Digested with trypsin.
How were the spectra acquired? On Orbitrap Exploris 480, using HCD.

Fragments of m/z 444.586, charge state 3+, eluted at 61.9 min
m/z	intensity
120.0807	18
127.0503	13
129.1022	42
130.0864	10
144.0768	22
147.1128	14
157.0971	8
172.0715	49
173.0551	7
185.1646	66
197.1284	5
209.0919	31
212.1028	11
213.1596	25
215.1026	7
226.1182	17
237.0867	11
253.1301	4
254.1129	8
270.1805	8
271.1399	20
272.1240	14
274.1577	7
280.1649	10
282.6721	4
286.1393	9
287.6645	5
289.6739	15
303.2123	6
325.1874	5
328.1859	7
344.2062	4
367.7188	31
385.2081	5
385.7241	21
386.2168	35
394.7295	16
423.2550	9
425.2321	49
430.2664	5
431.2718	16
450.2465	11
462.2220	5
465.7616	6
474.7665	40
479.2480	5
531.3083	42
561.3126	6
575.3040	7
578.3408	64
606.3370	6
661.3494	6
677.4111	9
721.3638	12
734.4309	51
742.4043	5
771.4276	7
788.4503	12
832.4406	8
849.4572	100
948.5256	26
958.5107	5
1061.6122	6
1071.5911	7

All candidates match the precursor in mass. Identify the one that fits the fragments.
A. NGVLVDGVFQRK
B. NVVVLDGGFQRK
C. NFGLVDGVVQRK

Answer: A

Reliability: confident
Ion assignments: 120.0807 -> Imm-F | 129.1022 -> y1-H2O | 130.0864 -> y1-NH3 | 144.0768 -> a2 | 147.1128 -> y1 | 157.0971 -> GV internal | 172.0715 -> b2 | 173.0551 -> DG internal | 185.1646 -> VL-CO internal | 213.1596 -> VL internal | 215.1026 -> VD internal | 253.1301 -> b3-H2O | 254.1129 -> b3-NH3 | 270.1805 -> GVL internal | 271.1399 -> b3 | 272.1240 -> VDG internal | 289.6739 -> y4^2+ | 303.2123 -> y2 | 328.1859 -> LVD internal | 367.7188 -> y6^2+ | 385.2081 -> LVDG internal | 425.2321 -> y7^2+ | 431.2718 -> y3 | 465.7616 -> y8-H2O^2+ | 474.7665 -> y8^2+ | 531.3083 -> y9^2+ | 561.3126 -> y4-NH3 | 578.3408 -> y4 | 677.4111 -> y5 | 734.4309 -> y6 | 849.4572 -> y7 | 948.5256 -> y8 | 1061.6122 -> y9